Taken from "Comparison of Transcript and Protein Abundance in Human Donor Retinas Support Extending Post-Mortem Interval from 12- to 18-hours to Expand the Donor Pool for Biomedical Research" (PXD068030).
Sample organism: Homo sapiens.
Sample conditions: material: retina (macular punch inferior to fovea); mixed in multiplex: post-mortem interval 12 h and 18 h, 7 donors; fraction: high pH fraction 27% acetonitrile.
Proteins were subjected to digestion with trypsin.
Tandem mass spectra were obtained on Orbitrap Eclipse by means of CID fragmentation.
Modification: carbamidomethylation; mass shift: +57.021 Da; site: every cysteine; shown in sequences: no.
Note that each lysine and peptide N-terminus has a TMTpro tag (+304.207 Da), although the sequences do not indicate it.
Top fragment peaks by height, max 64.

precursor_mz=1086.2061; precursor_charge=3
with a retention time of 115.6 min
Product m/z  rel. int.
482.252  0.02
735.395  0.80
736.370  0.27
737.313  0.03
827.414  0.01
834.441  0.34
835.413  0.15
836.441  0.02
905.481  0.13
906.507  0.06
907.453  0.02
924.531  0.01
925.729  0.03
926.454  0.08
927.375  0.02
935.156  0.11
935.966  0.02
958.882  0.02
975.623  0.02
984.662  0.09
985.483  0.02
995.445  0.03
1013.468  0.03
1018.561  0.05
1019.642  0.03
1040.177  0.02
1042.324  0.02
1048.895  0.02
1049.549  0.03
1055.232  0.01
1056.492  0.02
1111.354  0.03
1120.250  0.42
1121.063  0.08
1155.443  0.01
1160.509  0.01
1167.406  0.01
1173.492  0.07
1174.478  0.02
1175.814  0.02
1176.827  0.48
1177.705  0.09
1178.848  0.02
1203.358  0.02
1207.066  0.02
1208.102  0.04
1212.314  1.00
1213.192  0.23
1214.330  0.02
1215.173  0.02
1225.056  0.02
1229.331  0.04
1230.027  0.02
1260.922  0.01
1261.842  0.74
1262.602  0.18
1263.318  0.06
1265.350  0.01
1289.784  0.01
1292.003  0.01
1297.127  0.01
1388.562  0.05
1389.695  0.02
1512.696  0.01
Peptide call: DDYEVSCPELDQLVEAALAVPGVYGSR (fairly high, 90%)
Mods: only the fixed ones
Elemental formula: C136[13C]7H223N33[15N]2O49S
Calculated mass: 3255.5930 Da
Precursor error: +1.1 ppm
Intensity explained: 26%
Backbone bonds with an ion: 9 of 26
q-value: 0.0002
Source protein: Galactokinase (GALK1, P51570)
Species: Homo sapiens
Stretches of unproven order: D1-V5, P8-L10, D11-A17, P21-V23, Y24-R27
Peak assignments: y_4 (482.252), y_7 (735.395), y_8 (834.441), y_9 (905.481), b_5 (926.454), y_19-NH3++ (985.483), b_6-H2O (995.445), b_6 (1013.468), y_10 (1018.561), b_7 (1173.492), b_7 isotope (1174.478), y_23-NH3++ (1207.066), b_10 (1512.696)